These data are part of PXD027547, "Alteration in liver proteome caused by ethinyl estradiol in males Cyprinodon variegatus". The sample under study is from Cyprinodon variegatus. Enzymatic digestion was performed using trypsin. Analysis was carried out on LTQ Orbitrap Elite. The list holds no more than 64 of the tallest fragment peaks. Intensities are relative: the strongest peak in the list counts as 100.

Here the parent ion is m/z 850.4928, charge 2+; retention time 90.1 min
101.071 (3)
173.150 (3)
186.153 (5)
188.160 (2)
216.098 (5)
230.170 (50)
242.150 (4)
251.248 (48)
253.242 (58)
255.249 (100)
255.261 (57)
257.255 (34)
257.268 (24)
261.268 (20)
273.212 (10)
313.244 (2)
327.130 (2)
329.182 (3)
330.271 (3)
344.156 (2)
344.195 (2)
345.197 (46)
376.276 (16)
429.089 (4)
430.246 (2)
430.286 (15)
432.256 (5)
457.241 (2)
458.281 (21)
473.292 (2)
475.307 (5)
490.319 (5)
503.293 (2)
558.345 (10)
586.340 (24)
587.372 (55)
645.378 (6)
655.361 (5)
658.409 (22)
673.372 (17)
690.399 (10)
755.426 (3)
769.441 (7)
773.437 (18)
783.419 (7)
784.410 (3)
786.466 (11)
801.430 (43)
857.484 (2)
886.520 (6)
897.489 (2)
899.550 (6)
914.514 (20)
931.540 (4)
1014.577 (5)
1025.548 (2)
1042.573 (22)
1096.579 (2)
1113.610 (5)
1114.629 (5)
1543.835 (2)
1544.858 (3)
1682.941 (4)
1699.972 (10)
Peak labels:
m/z 101.071: imm Q
m/z 216.098: int QS
m/z 230.170: tag ion
m/z 242.150: int LQ
m/z 329.182: int LQS
m/z 344.156: int QSQ
m/z 345.197: b1
m/z 376.276: y1
m/z 430.286: a2
m/z 457.241: int LQSQ
m/z 458.281: b2
m/z 473.292: y2-NH3
m/z 490.319: y2
m/z 558.345: a3
m/z 586.340: b3
m/z 587.372: y3
m/z 645.378: a4
m/z 655.361: b4-H2O
m/z 658.409: y4
m/z 673.372: b4
m/z 769.441: y5-NH3
m/z 773.437: a5
m/z 783.419: b5-H2O
m/z 784.410: b5-NH3
m/z 786.466: y5
m/z 801.430: b5
m/z 886.520: a6
m/z 897.489: b6-NH3
m/z 899.550: y6
m/z 914.514: b6
m/z 1014.577: a7
m/z 1025.548: b7-NH3
m/z 1042.573: b7
m/z 1096.579: b8-NH3
m/z 1113.610: b8
m/z 1699.972: prec
First choice: (tmt)-DLQSQIQAPNK(tmt)
Posterior probability: 99%
Close rivals: none
PTMs: a TMT 6/10/11-plex tag on the N-terminus and a TMT 6/10/11-plex tag on K11 | Calculated mass: 1698.9670 Da | Precursor mass error: +2.4 ppm